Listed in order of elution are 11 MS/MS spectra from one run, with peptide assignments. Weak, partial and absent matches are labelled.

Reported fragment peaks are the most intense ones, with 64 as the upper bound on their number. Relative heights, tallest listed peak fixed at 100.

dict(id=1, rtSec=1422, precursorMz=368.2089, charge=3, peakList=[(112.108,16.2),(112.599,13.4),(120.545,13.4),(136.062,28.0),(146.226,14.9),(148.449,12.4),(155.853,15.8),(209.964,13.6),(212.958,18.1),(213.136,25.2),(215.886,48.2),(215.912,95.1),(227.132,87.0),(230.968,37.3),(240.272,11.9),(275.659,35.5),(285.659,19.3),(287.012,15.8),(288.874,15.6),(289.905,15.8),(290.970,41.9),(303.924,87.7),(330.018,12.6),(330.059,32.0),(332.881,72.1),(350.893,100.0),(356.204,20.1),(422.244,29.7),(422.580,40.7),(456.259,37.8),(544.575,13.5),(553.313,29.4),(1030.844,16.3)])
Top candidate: GR(+14.02)GAPPPPPSR
Reliability: speculative
Not ruled out: none close
Measured neutral mass: 1101.605 Da
Peak identities: b5++ = 227.132, b6++ = 275.659, b4 = 356.204, y4 = 456.259, y5 = 553.313

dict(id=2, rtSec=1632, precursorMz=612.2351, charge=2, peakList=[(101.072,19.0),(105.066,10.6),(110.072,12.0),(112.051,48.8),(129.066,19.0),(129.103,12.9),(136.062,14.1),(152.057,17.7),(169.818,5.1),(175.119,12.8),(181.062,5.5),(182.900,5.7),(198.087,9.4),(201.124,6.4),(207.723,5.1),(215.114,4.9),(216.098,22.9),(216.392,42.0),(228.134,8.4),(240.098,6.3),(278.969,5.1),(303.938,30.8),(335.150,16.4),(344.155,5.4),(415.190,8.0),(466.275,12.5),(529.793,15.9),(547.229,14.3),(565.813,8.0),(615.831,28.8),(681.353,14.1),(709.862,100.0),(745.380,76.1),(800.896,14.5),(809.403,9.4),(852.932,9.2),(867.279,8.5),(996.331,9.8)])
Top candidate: GAVEC(+57.02)C(+57.02)PN(+0.98)C(+57.02)R
Reliability: good
Not ruled out: none close
Modifications: carbamidomethylation on C5, carbamidomethylation on C6, deamidation on N8 and carbamidomethylation on C9 | Formula: C45H74N16O18S3 | Calculated mass: 1222.4529 Da | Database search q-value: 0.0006 | From protein: DnaJ homolog subfamily A member 1 (Dnaja1, P63037) | Position in protein: 145-154 | Measured neutral mass: 1222.456 Da
Peak identities: a2 = 101.072, b2 = 129.066, y1 = 175.119, b3 = 228.134, y2 = 335.150, y4 = 547.229, y7 = 996.331

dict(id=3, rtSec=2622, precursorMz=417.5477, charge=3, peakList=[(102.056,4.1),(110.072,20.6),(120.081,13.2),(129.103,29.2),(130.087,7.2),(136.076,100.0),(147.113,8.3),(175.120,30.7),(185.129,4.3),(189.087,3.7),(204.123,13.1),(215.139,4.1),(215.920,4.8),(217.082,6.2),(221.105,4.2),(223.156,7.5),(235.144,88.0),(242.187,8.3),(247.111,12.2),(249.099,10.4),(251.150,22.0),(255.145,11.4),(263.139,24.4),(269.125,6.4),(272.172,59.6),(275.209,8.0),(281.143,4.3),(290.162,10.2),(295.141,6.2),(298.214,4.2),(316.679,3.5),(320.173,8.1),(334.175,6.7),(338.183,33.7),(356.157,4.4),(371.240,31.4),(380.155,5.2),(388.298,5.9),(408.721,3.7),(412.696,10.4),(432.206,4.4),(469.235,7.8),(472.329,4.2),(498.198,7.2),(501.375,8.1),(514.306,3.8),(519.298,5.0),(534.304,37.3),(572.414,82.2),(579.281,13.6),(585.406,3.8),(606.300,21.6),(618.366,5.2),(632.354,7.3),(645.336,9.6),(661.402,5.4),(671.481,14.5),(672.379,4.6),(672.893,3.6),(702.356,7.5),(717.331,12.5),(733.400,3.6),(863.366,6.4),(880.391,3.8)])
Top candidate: HLSPD(-18.01)GQYVPR
Reliability: good
Not ruled out: none close
Modifications: dehydration on D5 | Formula: C56H83N17O16 | Calculated mass: 1249.6204 Da | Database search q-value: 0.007 | From protein: Anterior gradient protein 2 homolog (Agr2, O88312) | Position in protein: 117-127 | Measured neutral mass: 1249.621 Da
Peak identities: immonium H = 110.072, immonium Y = 136.076, y1 = 175.120, a2 = 223.156, int YV-CO = 235.144, b2 = 251.150, y2-NH3 = 255.145, int YV = 263.139, y2 = 272.172, b6++ = 295.141, b3-H2O = 320.173, b3 = 338.183, y3 = 371.240, int PD(-18.01)GQ = 380.155, y4 = 534.304, y5-NH3 = 645.336, y6-NH3 = 702.356, b7 = 717.331, b8-NH3 = 863.366, b8 = 880.391

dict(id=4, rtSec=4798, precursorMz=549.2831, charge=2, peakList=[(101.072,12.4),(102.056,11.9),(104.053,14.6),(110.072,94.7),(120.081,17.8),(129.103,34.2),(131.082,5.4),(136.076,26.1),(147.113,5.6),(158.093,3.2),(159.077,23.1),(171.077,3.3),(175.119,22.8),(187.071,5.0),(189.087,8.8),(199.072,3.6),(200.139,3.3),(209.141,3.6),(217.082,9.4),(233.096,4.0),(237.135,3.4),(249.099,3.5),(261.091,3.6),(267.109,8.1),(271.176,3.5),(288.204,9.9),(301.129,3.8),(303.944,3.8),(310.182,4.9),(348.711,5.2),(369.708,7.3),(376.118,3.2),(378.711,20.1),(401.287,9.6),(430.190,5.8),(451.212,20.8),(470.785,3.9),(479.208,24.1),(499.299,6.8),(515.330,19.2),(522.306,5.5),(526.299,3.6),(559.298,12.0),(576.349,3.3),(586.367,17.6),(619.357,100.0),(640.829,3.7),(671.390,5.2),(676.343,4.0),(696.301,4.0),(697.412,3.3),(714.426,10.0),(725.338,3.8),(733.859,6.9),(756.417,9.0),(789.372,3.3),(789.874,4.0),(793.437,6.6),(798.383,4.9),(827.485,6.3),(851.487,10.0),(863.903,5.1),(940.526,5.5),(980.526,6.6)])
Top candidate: C(+39.99)VVHPFLSR
Reliability: tentative
Not ruled out: none close
Measured neutral mass: 1096.552 Da
Peak identities: immonium H = 110.072, immonium F = 120.081, y1-NH3 = 158.093, y1 = 175.119, int VH-CO = 209.141, int VH = 237.135, y5++ = 310.182, y6-H2O++ = 369.708, y6++ = 378.711, a4 = 451.212, b4 = 479.208, y4 = 522.306, y5 = 619.357, y6 = 756.417

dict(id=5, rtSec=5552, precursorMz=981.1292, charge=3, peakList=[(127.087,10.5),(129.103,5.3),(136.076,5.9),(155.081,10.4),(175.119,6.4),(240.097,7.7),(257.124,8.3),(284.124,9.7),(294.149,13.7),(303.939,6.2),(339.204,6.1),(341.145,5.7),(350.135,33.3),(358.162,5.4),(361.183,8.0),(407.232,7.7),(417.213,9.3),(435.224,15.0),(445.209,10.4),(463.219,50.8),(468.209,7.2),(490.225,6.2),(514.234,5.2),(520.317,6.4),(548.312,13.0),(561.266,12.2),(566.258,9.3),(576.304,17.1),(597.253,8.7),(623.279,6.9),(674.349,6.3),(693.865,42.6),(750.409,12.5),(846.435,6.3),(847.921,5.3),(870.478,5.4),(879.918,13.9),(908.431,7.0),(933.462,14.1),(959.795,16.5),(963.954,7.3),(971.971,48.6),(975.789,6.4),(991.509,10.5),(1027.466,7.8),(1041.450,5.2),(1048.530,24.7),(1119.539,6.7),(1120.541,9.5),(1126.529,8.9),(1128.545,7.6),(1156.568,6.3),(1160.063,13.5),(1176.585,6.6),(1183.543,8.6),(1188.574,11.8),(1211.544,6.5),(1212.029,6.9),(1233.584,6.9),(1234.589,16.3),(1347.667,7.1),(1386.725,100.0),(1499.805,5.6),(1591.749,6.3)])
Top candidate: GPEGPQGPP(+15.99)GHVGPP(+15.99)GPDEC(+57.02)EILDIIM(+15.99)K
Reliability: speculative
Not ruled out: none close
Measured neutral mass: 2940.366 Da
Peak identities: a2 = 127.087, y1-H2O = 129.103, b2 = 155.081, b3 = 284.124, y2 = 294.149, b4 = 341.145, y3 = 407.232, b11++ = 514.234, y4 = 520.317, b6 = 566.258, b7 = 623.279, y15-CH4SO++ = 847.921, y15++ = 879.918, y16++ = 908.431, prec-CH4SO+++ = 959.795, b11 = 1027.466, b12 = 1126.529, y22-CH4SO++ = 1156.568, y21++ = 1160.063, b13 = 1183.543, y22++ = 1188.574, b24++ = 1211.544

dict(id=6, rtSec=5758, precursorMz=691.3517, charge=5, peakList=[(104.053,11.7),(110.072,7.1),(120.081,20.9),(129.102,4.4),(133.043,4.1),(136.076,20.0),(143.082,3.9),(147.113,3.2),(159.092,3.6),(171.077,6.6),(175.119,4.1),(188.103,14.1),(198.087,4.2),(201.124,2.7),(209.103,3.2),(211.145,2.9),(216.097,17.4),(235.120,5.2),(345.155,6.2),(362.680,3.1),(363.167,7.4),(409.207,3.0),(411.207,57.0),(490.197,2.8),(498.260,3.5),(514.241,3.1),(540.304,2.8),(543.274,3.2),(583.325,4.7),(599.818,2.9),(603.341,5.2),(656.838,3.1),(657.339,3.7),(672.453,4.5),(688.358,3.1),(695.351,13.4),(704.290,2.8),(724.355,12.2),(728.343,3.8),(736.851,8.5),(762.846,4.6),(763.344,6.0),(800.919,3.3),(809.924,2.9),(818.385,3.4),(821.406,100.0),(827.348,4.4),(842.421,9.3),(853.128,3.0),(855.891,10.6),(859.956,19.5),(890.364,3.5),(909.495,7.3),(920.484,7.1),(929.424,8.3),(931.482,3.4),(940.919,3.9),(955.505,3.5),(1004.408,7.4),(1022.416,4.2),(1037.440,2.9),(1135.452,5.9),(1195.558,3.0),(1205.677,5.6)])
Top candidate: HPPEN(+0.98)GKPNILNC(+57.02)YVTQFHPPHIEIQMLK
Reliability: fair
Not ruled out: HPPENGKPN(+0.98)ILNC(+57.02)YVTQFHPPHIEIQMLK [speculative]
Measured neutral mass: 3451.722 Da
Peak identities, assuming the first: immonium M = 104.053, immonium H = 110.072, immonium F = 120.081, y1-H2O = 129.102, immonium C(cam) = 133.043, immonium Y = 136.076, y1 = 147.113, b2 = 235.120, int TQFH = 514.241, b10++ = 543.274, b11++ = 599.818, y10++ = 603.341, b12++ = 656.838, b12++ iso1 = 657.339, b13-NH3++ = 728.343, b13++ = 736.851, y13-NH3++ = 800.919, b14++ = 818.385, y14++ = 859.956, y15++ = 909.495, y10 = 1205.677

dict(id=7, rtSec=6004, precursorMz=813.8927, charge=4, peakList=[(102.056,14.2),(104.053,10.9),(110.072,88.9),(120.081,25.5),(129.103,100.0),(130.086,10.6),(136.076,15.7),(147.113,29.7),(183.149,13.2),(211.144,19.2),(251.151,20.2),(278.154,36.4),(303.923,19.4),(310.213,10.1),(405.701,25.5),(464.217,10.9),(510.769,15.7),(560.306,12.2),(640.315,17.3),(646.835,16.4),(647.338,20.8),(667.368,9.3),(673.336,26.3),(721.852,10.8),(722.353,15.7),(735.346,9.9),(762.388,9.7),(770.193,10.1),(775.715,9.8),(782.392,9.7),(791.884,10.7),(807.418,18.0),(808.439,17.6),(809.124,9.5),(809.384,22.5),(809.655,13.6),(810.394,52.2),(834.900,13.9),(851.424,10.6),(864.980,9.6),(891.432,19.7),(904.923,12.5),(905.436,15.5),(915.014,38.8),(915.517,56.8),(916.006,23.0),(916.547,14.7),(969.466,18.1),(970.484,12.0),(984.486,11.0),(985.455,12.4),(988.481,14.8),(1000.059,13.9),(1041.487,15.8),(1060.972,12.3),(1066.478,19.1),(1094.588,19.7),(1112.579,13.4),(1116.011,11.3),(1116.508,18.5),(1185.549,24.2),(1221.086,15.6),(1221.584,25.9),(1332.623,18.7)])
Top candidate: KC(+57.02)GDLVHPLVYC(+57.02)PELHFSEFTSAVADMK selected as M+2
Reliability: firm
Not ruled out: none close
Modifications: carbamidomethylation on C2 and carbamidomethylation on C12 | Formula: C145H220N36O43S3 | Calculated mass: 3249.5297 Da | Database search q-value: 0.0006 | From protein: Probable aminopeptidase NPEPL1 (Npepl1, Q6NSR8) | Position in protein: 403-430 | Measured neutral mass: 3251.542 Da (M+2 peak)
Peak identities: immonium E = 102.056, immonium M = 104.053, immonium H = 110.072, immonium F = 120.081, y1-H2O = 129.103, y1-NH3 = 130.086, immonium Y = 136.076, y1 = 147.113, int PL-CO = 183.149, int PL = 211.144, int LH = 251.151, y2 = 278.154, int PLV = 310.213, b7++ = 405.701, y4 = 464.217, b9++ = 510.769, b10++ = 560.306, b16+++ = 640.315, b6 = 673.336, b12++ = 721.852, b12++ iso1 = 722.353, y13++ = 735.346, y14++ = 791.884, b7 = 810.394, b14++ = 834.900, b15++ = 891.432, y16++ = 904.923, y9 = 969.466, y27+++ = 1041.487, y18++ = 1066.478, y19++ = 1116.011, y19++ iso1 = 1116.508, y11 = 1185.549, y21++ = 1221.086, y21++ iso1 = 1221.584, y12 = 1332.623

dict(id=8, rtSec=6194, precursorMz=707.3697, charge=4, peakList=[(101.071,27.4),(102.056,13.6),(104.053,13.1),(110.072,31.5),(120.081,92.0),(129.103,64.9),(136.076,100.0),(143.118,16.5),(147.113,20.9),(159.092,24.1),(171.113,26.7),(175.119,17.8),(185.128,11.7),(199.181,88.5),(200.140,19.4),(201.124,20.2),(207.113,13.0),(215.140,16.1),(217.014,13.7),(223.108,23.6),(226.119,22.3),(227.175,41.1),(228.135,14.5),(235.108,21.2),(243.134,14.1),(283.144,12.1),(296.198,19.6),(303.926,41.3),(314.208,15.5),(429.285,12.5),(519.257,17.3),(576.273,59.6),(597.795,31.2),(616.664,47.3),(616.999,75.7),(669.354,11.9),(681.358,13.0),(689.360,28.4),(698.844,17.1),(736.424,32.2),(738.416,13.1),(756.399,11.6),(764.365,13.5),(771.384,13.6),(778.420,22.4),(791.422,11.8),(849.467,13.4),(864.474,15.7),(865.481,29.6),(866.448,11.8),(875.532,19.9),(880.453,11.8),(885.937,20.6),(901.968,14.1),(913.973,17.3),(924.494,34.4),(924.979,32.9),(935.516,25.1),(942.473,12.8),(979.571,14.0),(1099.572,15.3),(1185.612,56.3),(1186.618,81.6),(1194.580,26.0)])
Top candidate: SKDFISLGLQDGHLVFSYQLGSGEAR selected as M+2
Reliability: tentative
Not ruled out: none close
Measured neutral mass: 2825.450 Da (M+2 peak)
Peak identities: immonium Q = 101.071, immonium E = 102.056, immonium H = 110.072, immonium F = 120.081, immonium Y = 136.076, y1 = 175.119, int ISL-H2O = 296.198, int ISL = 314.208, y5 = 519.257, y6 = 576.273, y7 = 689.360, b14++ = 756.399, b7 = 791.422, b17-H2O++ = 913.973, b11-H2O = 1186.618

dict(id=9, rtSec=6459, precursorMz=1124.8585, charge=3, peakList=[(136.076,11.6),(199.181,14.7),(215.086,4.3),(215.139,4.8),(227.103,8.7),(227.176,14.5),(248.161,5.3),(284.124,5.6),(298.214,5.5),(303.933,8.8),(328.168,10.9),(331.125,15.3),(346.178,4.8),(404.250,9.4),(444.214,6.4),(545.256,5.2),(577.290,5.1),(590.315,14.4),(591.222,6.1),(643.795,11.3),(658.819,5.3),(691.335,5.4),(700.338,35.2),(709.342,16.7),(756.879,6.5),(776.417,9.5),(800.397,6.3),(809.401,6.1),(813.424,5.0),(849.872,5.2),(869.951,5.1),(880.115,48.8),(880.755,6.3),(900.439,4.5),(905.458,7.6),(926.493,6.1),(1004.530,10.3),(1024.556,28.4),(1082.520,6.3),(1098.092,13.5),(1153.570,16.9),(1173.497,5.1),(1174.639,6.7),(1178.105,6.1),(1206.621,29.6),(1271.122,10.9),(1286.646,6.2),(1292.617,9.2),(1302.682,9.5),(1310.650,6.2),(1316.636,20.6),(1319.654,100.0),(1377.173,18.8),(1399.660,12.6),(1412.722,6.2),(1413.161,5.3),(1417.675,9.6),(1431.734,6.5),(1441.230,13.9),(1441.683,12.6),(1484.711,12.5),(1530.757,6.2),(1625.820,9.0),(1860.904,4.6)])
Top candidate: MTLLNVC(+57.02)SLINNVNSPAEEAGDMHDDDLVGK selected as M+1
Reliability: tentative
Not ruled out: none close
Measured neutral mass: 3371.554 Da (M+1 peak)
Peak identities: b2-H2O = 215.086, b3-H2O = 328.168, b3 = 346.178, y16++ = 849.872

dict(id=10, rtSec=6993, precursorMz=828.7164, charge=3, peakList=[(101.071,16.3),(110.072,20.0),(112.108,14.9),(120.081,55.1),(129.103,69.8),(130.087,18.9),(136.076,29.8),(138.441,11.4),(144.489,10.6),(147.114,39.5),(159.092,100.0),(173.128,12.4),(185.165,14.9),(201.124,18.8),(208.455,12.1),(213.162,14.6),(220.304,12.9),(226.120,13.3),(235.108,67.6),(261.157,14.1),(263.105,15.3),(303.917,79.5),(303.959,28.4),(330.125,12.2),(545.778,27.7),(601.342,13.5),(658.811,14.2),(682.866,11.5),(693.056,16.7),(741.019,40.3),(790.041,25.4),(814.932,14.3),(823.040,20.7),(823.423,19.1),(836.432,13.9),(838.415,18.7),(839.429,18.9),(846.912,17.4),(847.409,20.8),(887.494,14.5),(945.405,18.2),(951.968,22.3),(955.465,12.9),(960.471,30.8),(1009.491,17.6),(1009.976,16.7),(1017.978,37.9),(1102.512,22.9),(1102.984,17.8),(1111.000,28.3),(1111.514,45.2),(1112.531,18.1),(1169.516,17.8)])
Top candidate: DFWDNLEKETDWVRQEMNK selected as M+1
Reliability: good
Not ruled out: none close
Modifications: none | Formula: C109H159N29O36S | Calculated mass: 2482.1223 Da | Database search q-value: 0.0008 | From protein: Apolipoprotein A-I (Apoa1, Q00623) | Position in protein: 93-111 | Measured neutral mass: 2483.127 Da (M+1 peak)
Peak identities: immonium Q = 101.071, immonium F = 120.081, y1-H2O = 129.103, y1-NH3 = 130.087, y1 = 147.114, immonium W = 159.092, a2 = 235.108, y2 = 261.157, b2 = 263.105, y8++ = 545.778, y17+++ = 741.019, y18+++ = 790.041, y13++ = 846.912, y13++ iso1 = 847.409, y15-NH3++ = 951.968, y15++ = 960.471, y16++ = 1017.978, y17-NH3++ = 1102.512, b17-H2O++ = 1102.984

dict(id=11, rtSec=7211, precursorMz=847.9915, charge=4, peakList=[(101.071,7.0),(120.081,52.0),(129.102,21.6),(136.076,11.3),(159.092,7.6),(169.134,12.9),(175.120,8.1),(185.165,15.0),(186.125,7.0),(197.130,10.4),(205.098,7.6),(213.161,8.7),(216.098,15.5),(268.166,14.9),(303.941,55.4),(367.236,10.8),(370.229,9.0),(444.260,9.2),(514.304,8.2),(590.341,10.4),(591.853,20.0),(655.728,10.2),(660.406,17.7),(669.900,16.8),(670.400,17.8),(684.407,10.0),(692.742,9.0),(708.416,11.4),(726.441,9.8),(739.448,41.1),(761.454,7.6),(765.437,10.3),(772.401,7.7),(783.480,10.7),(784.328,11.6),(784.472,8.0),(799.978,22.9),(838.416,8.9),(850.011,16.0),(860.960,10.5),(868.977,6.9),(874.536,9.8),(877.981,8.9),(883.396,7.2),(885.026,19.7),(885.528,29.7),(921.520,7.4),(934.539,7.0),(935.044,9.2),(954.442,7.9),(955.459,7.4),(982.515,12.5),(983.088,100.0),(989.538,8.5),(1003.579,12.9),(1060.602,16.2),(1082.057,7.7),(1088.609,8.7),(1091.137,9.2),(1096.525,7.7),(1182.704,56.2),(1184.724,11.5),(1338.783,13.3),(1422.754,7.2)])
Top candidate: VLGKYVTLEGFSQPVAVFLGVPFAKPPLGSLR selected as M+2
Reliability: good
Not ruled out: none close
Modifications: none | Formula: C163H256N38O40 | Calculated mass: 3385.9166 Da | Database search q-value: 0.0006 | From protein: Liver carboxylesterase 1 (Ces1, Q8VCC2) | Position in protein: 33-64 | Measured neutral mass: 3387.937 Da (M+2 peak)
Peak identities: immonium Q = 101.071, immonium F = 120.081, immonium Y = 136.076, int PV-CO = 169.134, y1 = 175.120, a2 = 185.165, int GK = 186.125, int PV = 197.130, int GF = 205.098, b2 = 213.161, int SQ = 216.098, int PVA = 268.166, int PVAV = 367.236, y7++ = 370.229, int PFAK = 444.260, int PVAVF = 514.304, y11++ = 591.853, y19+++ = 655.728, b6 = 660.406, y13++ = 669.900, y13++ iso1 = 670.400, y14++ = 726.441, y7 = 739.448, b7 = 761.454, y15++ = 799.978, b8 = 874.536, y17++ = 885.026, y17++ iso1 = 885.528, y19++ = 983.088, b9 = 1003.579, b10 = 1060.602, y11 = 1182.704, y13 = 1338.783, b13 = 1422.754

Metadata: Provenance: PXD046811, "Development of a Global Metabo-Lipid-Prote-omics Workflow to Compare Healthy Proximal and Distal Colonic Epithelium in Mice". The sample is from Mus musculus. Conditions of this sample: genotype: wild type; health: healthy. Digested with trypsin. Precursors were fragmented using HCD; instrument: Q Exactive HF-X.